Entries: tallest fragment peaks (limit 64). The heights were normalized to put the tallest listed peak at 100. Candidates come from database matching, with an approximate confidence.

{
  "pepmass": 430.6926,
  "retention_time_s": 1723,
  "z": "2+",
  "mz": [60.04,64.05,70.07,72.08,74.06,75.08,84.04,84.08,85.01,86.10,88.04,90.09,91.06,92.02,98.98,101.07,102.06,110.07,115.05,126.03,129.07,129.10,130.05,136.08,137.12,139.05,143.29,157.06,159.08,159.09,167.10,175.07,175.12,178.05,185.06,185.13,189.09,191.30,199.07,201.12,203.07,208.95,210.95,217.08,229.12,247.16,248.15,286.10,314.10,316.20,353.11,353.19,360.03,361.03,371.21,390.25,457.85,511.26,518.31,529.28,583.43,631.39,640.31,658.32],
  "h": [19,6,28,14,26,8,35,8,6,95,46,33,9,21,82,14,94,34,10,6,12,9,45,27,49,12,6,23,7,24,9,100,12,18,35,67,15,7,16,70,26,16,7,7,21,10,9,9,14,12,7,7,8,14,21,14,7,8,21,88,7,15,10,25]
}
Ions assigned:
- 60.04: imm. S
- 74.06: imm. T
- 84.04: imm. E-18
- 88.04: a1
- 102.06: imm. E
- 159.09: imm. W
- 175.07: a2
- 185.06: b2-18
- 185.13: y1
- 203.07: b2
- 314.10: b3-18
- 371.21: y2
- 511.26: y4-18
- 529.28: y4
- 640.31: y5-18
- 658.32: y5
Call: DSEGTWR(+10) 0.95
Modifications: a heavy SILAC label on R7; Monoisotopic mass: 859.3700 Da; From protein: Eukaryotic translation initiation factor 3 subunit A (EIF3A, Q14152); Location: 894-900; Species: Homo sapiens; Order taken from the database: D1-S2, G4-T5

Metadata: The specimen is from Homo sapiens. Recorded for this sample: strain: HEK293; material: cells; extract: streptavidin pulldown; silac mix: light naive cells vs heavy SBP-tagged eIF4A1-expressing cells. Proteins were digested with trypsin. Instrument for these spectra: Q Exactive.